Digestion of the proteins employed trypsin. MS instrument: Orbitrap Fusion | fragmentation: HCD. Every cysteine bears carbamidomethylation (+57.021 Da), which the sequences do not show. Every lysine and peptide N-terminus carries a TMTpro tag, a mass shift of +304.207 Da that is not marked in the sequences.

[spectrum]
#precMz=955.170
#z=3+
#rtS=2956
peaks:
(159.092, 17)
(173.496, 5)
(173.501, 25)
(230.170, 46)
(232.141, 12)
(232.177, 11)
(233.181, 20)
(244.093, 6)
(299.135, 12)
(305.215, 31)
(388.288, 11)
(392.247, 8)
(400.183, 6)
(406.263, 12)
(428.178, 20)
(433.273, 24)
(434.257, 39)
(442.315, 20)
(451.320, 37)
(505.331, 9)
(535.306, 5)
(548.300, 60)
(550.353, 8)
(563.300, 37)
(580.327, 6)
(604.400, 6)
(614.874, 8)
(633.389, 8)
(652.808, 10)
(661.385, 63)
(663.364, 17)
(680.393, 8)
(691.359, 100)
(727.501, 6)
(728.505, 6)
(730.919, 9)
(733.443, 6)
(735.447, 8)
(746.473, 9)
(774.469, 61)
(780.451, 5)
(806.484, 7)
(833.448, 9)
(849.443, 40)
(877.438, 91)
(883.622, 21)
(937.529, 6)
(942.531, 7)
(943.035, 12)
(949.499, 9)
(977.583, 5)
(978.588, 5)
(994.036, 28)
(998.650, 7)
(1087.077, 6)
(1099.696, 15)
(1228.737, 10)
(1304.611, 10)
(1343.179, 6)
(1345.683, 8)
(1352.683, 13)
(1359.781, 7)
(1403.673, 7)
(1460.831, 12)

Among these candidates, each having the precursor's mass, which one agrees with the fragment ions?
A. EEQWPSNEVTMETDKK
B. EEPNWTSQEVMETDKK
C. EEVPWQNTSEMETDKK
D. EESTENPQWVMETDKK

A.

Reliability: 99%
Peak identities: b(3) 691.359, b(4) 877.438, a(4) 849.443, b(1) 434.257, b(2) 563.300, y(1) 451.320, intact tag 305.215, y(12)^2 994.036, y(2) 883.622, int. PSNE 428.178, y(2)^2 442.315, a(3) 663.364, immonium W 159.092, y(4) 1099.696, y(7) 1460.831, a(1) 406.263, int. PSN 299.135, y(5) 1228.737, b(8) 1304.611, prec-17^3 949.499, y(7)^2 730.919, y(4)^2 550.353, y(5)^2 614.874, y(6)^2 680.393, y(3) 998.650, y(6) 1359.781, b(9) 1403.673, y(13)^2 1087.077, int. NE 244.093, y(8)^2 780.451, a(2) 535.306